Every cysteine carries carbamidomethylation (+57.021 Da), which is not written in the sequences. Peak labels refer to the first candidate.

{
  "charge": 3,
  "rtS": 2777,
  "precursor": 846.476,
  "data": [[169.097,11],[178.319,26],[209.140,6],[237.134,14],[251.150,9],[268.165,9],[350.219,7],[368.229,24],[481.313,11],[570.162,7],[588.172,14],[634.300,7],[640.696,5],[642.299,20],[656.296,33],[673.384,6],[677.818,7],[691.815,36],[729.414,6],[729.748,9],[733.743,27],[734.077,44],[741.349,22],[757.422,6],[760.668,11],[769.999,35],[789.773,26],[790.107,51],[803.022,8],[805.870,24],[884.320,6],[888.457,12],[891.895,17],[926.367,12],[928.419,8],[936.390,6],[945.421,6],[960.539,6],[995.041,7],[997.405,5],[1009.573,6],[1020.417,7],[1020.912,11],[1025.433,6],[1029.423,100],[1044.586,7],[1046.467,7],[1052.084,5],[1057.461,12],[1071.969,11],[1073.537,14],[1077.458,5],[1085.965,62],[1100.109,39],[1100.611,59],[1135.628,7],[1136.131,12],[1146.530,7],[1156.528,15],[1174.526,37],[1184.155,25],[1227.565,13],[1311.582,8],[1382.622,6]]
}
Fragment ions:
ion	m/z
b3	268.165
y20^3+	757.422
y21^3+	789.773
y21^3+ isotope	790.107
y7	888.457
y17^2+	995.041
y9	1073.537
y19^2+	1100.109
y19^2+ isotope	1100.611
y20^2+	1135.628
y20^2+ isotope	1136.131
y21^2+	1184.155
Peptide candidates:
* GLPAPIEKTISKTKGQPREPQVY: very likely, 90%
Modified residues: none | Formula: C114H189N31O34 | Theoretical neutral mass: 2536.4013 Da | Share of listed intensity explained: 25% | Cleavages seen: 6 of 22 | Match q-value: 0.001 | Peptide ends: one end was not made by the enzyme | Residues whose order the peaks leave open: G1-L2, P5-I6, E7-K14, G15-Q16, P17-Y23

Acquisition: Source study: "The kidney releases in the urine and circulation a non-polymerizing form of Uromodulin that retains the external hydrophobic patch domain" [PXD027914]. The material is from Homo sapiens. Digested with chymotrypsin. Which fragmentation method? HCD.